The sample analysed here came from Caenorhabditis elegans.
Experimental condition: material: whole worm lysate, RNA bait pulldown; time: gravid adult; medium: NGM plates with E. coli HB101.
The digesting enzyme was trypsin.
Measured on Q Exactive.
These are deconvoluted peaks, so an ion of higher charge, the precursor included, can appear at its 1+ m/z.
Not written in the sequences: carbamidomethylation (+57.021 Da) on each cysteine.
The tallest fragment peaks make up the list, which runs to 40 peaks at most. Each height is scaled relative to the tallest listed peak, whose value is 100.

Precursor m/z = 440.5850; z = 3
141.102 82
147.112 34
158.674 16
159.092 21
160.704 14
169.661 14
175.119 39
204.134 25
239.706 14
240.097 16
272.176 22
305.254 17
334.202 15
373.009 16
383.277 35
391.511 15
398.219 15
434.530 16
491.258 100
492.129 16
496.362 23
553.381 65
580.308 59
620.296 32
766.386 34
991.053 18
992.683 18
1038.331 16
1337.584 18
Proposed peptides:
- RLIIGFETSQR: 99%
Modified residues: none; Molecular formula: C58H98N18O17; Monoisotopic mass: 1318.7357 Da; Protein: Piwi-like protein (sago-1, A0A0T7CIX3); Protein's organism: Caenorhabditis elegans; Order not fixed by the main ion series: R1-I3, T8-Q10
Fragment matches:
| m/z | ion |
|---|---|
| 175.119 | y1+ |
| 491.258 | y4+ |
| 620.296 | y5+ |
| 383.277 | b3+ |
| 496.362 | b4+ |
| 553.381 | b5+ |